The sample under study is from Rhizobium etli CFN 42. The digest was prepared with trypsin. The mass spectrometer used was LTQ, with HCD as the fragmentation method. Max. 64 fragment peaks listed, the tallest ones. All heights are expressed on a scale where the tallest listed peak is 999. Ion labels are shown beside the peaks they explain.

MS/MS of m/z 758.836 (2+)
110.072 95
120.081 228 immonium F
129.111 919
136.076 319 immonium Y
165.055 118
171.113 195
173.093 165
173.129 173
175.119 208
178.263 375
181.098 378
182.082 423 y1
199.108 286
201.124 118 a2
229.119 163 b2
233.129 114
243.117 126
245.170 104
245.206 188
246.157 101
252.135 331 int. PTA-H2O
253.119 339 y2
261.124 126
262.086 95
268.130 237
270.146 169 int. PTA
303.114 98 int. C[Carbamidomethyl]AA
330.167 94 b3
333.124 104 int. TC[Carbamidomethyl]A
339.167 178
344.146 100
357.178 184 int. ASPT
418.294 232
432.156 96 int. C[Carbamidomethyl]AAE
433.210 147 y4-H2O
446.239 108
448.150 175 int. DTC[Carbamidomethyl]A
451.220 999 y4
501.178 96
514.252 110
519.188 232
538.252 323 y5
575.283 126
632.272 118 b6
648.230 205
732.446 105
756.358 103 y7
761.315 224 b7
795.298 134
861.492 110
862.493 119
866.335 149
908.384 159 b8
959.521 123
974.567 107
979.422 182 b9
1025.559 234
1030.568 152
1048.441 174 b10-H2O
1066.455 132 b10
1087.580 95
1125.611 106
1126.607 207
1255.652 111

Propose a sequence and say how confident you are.
#1 IDTC[Carbamidomethyl]AAEFASPTAY | 0.99

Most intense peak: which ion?
The m/z 451.220 peak is y4, meaning the last 4 residues (PTAY), charge 1+.